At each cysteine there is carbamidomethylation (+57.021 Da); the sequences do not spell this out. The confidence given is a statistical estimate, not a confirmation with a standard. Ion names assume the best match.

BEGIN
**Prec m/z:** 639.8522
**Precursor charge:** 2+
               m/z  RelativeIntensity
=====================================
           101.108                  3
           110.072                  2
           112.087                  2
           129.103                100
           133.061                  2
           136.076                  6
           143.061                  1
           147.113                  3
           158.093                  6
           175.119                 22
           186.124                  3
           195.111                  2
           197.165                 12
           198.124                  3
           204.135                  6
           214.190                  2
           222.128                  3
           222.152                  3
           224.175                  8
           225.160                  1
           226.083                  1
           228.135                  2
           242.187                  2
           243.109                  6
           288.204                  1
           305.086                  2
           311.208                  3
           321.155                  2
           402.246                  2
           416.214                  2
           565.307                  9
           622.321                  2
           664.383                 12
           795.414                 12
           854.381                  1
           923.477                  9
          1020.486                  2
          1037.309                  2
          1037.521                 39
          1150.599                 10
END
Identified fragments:
175.119	y1 +R
288.204	y2 +L
402.246	y3 +N
565.307	y4 +Y
664.383	y5 +V
795.414	y6 +M
923.477	y7 +Q
1037.521	y8 +N
1150.599	y9 +I
242.187	b2 +KI
158.093	y1-17
1020.486	y8-17
224.175	b2-18
225.160	b2-17
101.108	a1
214.190	a2
228.135	internal IN
243.109	internal NQ
112.087	R-17 immonium
136.076	Y immonium
Top candidate: KINQMVYNLR (confident, 99%)
Formula: C56H95N17O15S | Theoretical neutral mass: 1277.6914 Da | Precursor error: -1.2 ppm | Matched intensity: 50% | Cleavages seen: 9 of 9 | Protein: histidine kinase (SMACR_00616, A0A8S8ZHC5) | Protein's organism: Sordaria macrospora | Precursor neutral mass: 1277.690 Da

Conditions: This one is from Sordaria macrospora. Conditions of this sample: material: mycelium, biotin affinity-enriched proteins; medium: Biomalt maize medium. Peptides were produced with trypsin as the protease. Acquisition was done on Q Exactive HF. Charge deconvolution was applied to those fragments whose charge was readable.